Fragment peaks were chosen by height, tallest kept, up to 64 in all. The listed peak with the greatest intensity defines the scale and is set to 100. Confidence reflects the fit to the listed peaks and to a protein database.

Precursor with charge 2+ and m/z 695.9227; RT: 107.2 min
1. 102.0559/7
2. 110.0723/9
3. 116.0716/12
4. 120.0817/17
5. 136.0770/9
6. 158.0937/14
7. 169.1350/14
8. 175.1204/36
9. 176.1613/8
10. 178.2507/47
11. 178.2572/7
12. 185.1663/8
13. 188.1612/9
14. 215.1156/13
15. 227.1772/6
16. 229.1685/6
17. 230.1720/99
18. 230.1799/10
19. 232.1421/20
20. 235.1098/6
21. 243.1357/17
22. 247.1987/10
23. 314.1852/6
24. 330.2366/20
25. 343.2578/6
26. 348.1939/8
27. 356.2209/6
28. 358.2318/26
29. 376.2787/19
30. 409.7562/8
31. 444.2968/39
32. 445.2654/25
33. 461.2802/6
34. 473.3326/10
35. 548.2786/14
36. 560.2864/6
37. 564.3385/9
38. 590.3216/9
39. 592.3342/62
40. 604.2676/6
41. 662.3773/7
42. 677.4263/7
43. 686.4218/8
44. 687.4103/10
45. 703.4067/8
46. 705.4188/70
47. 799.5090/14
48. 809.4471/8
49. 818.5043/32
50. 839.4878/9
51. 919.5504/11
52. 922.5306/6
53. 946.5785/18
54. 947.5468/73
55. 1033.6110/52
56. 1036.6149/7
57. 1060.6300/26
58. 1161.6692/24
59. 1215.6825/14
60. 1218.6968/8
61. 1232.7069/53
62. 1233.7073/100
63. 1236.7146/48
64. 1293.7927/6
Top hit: (tmt)-QSFIIELVGR
Estimated confidence: 99%
Modifications: a TMT 6/10/11-plex tag on the N-terminus
Monoisotopic mass: 1389.8183 Da
Precursor mass error: +9.0 ppm
Share of listed intensity explained: 59%
Backbone bonds with an ion: 9 of 9
Precursor neutral mass: 1389.831 Da
Annotation: 175.12 = y1; 232.14 = y2; 444.30 = y4; 686.42 = y6; 799.51 = y7; 946.58 = y8; 1033.61 = y9; 358.23 = b1; 445.27 = b2; 592.33 = b3; 705.42 = b4; 818.50 = b5; 947.55 = b6; 1060.63 = b7; 158.09 = y1-17; 215.12 = y2-17; 314.19 = y3-17; 330.24 = a1; 564.34 = a3; 677.43 = a4; 919.55 = a6; 687.41 = p-17^2; 227.18 = int II; 235.11 = int SF; 243.14 = int IE; 348.19 = int SFI; 356.22 = int IIE; 461.28 = int SFII; 102.06 = E immonium; 120.08 = F immonium; 230.17 = intact tag

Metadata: The sample comes from Desulfitobacterium hafniense DCB-2. Conditions of this sample: strain: DCB-2; material: cells; extract: OFF-Gel peptide fraction; fraction: 07. Proteins were digested with trypsin. Spectra were recorded on Orbitrap Fusion Lumos using HCD fragmentation.